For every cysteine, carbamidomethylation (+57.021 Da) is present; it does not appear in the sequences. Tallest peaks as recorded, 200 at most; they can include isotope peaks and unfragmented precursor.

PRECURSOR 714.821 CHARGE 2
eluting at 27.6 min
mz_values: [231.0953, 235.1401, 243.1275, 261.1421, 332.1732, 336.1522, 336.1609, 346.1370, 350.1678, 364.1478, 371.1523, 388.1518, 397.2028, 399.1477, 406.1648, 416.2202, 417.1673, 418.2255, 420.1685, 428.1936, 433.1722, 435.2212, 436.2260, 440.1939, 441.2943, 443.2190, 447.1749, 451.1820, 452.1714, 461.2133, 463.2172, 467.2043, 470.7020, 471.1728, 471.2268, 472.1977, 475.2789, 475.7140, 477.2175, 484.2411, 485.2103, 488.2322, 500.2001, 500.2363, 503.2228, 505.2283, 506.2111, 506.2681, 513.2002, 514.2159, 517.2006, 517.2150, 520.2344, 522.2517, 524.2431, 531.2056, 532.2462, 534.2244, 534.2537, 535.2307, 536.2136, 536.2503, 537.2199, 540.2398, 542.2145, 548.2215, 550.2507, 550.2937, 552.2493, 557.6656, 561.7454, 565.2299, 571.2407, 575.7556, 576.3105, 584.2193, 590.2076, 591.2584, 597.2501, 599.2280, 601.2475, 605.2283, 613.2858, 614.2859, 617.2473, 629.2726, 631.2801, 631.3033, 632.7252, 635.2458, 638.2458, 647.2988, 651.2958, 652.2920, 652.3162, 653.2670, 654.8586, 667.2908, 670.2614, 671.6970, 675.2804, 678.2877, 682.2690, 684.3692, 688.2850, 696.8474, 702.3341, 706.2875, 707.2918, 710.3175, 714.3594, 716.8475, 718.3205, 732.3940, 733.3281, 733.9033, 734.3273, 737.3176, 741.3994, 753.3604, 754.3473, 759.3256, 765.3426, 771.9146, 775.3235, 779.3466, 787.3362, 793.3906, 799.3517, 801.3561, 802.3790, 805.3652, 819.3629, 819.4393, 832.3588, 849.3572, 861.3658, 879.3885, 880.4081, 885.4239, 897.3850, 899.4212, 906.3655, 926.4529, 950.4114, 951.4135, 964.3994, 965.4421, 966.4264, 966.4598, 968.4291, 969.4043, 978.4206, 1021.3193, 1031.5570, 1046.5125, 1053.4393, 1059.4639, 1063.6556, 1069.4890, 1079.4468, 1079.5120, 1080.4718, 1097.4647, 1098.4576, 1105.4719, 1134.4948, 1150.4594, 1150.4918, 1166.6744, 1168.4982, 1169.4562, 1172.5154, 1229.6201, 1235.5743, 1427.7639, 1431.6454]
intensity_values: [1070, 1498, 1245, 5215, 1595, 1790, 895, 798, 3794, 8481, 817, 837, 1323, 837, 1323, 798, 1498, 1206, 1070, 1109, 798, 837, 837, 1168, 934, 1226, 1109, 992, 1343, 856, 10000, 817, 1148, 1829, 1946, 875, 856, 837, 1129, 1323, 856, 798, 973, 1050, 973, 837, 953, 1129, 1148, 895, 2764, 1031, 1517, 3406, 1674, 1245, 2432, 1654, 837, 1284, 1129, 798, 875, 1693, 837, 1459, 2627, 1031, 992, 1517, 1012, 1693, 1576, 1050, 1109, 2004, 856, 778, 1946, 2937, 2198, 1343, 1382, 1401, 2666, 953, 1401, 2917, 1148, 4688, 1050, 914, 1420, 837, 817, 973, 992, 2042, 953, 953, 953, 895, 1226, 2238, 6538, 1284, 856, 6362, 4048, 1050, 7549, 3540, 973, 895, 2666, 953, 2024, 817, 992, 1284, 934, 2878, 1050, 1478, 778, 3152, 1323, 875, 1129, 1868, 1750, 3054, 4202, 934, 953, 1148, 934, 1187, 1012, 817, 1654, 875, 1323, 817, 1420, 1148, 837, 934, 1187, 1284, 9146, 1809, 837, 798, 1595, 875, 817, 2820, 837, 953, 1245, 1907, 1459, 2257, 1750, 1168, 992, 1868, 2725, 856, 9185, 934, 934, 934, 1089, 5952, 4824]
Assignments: y2 at 261.14, a3 at 336.15, b3-H2O at 346.14, internal-YVS at 350.17, b3 at 364.15, a4 at 435.22, y4-H2O at 443.22, b4 at 463.22, a5 at 522.25, b5-H2O at 532.25, b5 at 550.25, b6 at 651.30, b8-H2O at 849.36, y8-H2O at 861.37, y8 at 879.39, b9-H2O at 950.41, b9-H2O isotope at 951.41, y9 at 966.43, b9 at 968.43, b10-H2O at 1079.45, b10 at 1097.46, b11-H2O at 1150.49, b11 at 1168.50
Suggested sequence: AEYVSTTDTEALE - 99%
Formula: C60H93N13O27 | Theoretical neutral mass: 1427.6304 Da | Share of listed intensity explained: 24% | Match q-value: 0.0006 | Organism: Caulobacter vibrioides | Termini: one end was not made by the enzyme | Stretches of unproven order: A1-Y3, T7-T9, L12-E13

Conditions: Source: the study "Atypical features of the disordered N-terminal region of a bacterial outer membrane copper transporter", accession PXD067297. The sample comes from Caulobacter vibrioides NA1000. Sample conditions: strain: NA1000; medium: PYE. Enzymatic digestion was performed using trypsin. The measurements were made on timsTOF Pro.